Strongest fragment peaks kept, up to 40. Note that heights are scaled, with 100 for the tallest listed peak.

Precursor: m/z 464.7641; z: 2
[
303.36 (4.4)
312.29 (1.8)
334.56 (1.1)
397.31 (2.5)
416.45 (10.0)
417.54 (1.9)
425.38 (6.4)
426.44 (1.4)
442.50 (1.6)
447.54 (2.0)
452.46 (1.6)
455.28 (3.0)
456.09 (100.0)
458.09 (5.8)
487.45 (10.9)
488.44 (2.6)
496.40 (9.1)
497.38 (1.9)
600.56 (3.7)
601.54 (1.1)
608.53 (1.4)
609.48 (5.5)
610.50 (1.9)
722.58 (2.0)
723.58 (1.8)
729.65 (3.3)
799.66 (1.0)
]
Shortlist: {"QAELALQR": "99%"}
Modified residues: none; Mass error: -0.1 ppm; Explained intensity: 87%; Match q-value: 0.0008; Observed mass: 927.514 Da; Stretches of unproven order: Q1-A2, Q7-R8
Peaks accounted for: {"y2 +QR": 303.36, "y3 +L": 416.45, "y4 +A": 487.45, "y5 +L": 600.56, "y6 +E": 729.65, "b4-NH3": 425.38, "b5-NH3": 496.40, "b6-NH3": 609.48, "precursor-H2O 2+": 456.09, "y3 isotope": 417.54, "b4-NH3 isotope": 426.44, "y4 isotope": 488.44, "b5-NH3 isotope": 497.38, "y5 isotope": 601.54, "b6-NH3 isotope": 610.50}

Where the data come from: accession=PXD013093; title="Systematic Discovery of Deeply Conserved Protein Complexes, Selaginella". Species of origin: Selaginella moellendorffii. Conditions of this sample: run type: fraction series; material: green tissue; extract: native protein extract, size exclusion chromatography; fraction: SEC fraction 23. Proteins were digested with trypsin. Instrument = Orbitrap Fusion Lumos. Fragment m/z values are accurate only to about 0.5.